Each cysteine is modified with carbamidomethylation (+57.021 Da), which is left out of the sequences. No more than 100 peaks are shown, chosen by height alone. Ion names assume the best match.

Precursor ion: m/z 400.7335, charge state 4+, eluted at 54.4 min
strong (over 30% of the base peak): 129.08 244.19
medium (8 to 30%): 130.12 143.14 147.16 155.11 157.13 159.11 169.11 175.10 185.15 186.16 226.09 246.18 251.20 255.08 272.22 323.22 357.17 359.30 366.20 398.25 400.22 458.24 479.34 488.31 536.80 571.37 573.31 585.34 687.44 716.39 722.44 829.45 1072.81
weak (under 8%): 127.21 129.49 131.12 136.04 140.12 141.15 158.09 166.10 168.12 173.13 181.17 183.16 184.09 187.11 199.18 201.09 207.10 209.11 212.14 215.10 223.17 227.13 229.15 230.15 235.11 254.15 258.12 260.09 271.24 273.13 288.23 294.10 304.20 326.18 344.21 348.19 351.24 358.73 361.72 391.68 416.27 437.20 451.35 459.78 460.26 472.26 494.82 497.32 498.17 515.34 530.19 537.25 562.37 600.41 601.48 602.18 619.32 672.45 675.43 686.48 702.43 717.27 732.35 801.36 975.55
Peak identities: y1 +K 147.16; y2 +P 244.19; y3 +L 357.17; y4 +D 472.26; y5 +L 585.34; y6 +H 722.44; y8 2+ +PV 459.78; y9 +G 975.55; y9 2+ 488.31; y10 2+ +P 536.80; b2 +IA 185.15; y1-H2O 129.08; y2-H2O 226.09; a2 157.13; y9-H2O 2+ or b15-H2O 3+ 479.34
Proposed peptide: IAASGKPGPVHLDLPK
Estimated confidence: high, 98%
Formula: C73H122N20O20
Monoisotopic mass: 1598.9144 Da
Mass error: -5.9 ppm
Intensity explained: 33%
Bonds covered: 10 of 15
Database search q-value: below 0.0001
Species: Prymnesium parvum
Residues whose order the peaks leave open: I1-A2, A3-K6, P9-V10

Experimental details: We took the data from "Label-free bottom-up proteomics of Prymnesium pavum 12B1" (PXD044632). This one is from Prymnesium parvum. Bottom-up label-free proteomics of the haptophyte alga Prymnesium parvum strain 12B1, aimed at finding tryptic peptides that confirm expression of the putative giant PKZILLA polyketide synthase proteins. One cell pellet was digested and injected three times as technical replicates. Experimental condition: strain: 12B1; material: lyophilized cell pellet; extract: tryptic peptides (urea/SDS lysate). For digestion, trypsin was used. Measured on Orbitrap Fusion (HCD). Fragment tolerance: 0.5 m/z.